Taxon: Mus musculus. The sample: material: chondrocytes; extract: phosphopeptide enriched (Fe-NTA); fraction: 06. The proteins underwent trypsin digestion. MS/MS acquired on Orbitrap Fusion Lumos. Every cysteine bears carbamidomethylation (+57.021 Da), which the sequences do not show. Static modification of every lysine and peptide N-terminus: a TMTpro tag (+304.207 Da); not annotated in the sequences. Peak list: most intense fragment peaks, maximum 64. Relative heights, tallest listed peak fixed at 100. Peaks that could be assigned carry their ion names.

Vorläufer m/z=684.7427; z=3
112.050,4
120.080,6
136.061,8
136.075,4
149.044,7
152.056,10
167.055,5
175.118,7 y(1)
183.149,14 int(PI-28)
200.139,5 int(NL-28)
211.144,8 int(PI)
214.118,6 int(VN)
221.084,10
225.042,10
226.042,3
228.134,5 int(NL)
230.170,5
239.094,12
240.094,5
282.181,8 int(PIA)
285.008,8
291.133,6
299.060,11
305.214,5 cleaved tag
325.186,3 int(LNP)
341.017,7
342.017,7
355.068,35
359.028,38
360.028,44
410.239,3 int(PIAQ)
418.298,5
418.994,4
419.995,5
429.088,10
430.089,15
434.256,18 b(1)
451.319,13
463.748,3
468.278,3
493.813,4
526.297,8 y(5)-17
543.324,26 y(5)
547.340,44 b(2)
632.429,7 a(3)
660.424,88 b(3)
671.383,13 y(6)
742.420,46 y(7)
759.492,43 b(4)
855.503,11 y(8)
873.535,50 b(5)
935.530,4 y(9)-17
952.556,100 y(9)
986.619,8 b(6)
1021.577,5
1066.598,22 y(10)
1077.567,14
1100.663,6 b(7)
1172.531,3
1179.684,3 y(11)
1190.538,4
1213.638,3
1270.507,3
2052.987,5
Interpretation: ELLVNLNPIAQPLASR (confident, 99%)
Modifications: only the fixed ones | Molecular formula: C86[13C]7H159N23[15N]2O26 | Calculated monoisotopic mass: 2051.2064 Da | Share of listed intensity explained: 62% | Bond coverage: 12 of 15 | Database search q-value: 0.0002 | Organism: Mus musculus | Measured neutral mass: 2051.206 Da | Residues whose order the peaks leave open: P12-S15